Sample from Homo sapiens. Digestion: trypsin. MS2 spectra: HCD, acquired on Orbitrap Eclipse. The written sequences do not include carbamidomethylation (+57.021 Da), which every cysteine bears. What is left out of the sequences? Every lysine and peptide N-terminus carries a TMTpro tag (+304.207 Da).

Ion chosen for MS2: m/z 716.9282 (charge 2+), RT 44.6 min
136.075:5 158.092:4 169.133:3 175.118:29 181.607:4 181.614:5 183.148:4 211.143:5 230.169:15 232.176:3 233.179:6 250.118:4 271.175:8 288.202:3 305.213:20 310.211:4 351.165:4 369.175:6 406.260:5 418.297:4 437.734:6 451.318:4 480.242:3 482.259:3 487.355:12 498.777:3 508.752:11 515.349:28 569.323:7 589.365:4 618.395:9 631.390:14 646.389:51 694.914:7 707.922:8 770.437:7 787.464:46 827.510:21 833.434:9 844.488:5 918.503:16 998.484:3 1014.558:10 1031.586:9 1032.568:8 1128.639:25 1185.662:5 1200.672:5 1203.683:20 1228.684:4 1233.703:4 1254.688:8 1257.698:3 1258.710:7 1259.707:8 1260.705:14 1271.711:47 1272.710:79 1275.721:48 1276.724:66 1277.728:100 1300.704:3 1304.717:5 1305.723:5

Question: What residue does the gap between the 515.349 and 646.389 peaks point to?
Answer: The residue mass of methionine (M) is 131.040, which matches the gap of 131.040.

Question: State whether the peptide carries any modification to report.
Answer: Modifications to report: none.

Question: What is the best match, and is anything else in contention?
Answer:
* PLMPTSTILR [0.99]

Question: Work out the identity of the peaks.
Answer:
158.092 → y1-NH3
175.118 → y1
271.175 → y2-NH3
288.202 → y2
305.213 → intact tag
487.355 → a2
515.349 → b2
589.365 → y5
618.395 → a3
646.389 → b3
707.922 → prec-H2O²⁺
770.437 → y7-NH3
787.464 → y7
844.488 → b5
918.503 → y8
1014.558 → b7-H2O
1031.586 → y9
1032.568 → b7

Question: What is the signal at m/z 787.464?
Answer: That peak, m/z 787.464, is y7: the last 7 residues (PTSTILR), charge 1+.

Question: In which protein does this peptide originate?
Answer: E3 ubiquitin-protein ligase HUWE1 (HUWE1, Q7Z6Z7), residues 2064 to 2073.

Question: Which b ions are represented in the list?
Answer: b2, b3, b5 and b7.

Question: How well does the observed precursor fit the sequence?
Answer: The theoretical m/z is 716.9295, which gives an error of -1.8 ppm.